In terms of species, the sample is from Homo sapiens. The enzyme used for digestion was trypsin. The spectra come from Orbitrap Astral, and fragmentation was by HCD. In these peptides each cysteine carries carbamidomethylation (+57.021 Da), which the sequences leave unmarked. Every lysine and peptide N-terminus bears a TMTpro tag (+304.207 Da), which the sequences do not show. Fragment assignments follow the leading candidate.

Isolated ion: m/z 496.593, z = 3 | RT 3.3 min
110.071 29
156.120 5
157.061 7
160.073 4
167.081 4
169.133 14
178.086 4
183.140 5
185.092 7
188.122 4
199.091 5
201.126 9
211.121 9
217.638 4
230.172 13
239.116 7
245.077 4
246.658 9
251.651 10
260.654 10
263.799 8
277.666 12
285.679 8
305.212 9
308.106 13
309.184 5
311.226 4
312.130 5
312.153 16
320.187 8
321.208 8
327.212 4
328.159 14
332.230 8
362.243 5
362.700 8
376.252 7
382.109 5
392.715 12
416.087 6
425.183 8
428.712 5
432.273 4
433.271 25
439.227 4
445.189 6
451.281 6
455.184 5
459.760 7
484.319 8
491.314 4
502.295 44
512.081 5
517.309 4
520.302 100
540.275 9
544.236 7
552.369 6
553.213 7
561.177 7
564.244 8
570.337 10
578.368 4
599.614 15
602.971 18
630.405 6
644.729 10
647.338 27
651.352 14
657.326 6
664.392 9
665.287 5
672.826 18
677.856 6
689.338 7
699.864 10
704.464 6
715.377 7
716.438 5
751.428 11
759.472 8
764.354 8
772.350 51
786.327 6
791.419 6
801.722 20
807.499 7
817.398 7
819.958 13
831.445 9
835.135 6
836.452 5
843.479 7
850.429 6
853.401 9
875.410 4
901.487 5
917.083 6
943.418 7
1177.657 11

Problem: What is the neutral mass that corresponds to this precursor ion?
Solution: The calculation (m/z − 1.00728) × 3 returns 1486.757 Da.

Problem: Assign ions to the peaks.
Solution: 328.159: y3 +HTA, 544.236: y5 +DT, 657.326: y6 +I, 772.350: y7 +D, 433.271: b1 +Q, 520.302: b2 +S, 716.438: b4 +PV, 831.445: b5 +D, 699.864: b10^2, 853.401: y8-H2O, 502.295: b2-H2O, 312.153: int PVD, 110.071: imm. H, 305.212: tag ion

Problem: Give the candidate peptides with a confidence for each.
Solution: QSPVDIDTHTA
Probability correct: 99%
Close rivals: -

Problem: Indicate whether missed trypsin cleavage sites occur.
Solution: It has none.

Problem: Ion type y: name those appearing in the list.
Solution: y3, y5, y6 and y7.

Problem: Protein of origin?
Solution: Carbonic anhydrase 2 (CA2, P00918), residues 28 to 38.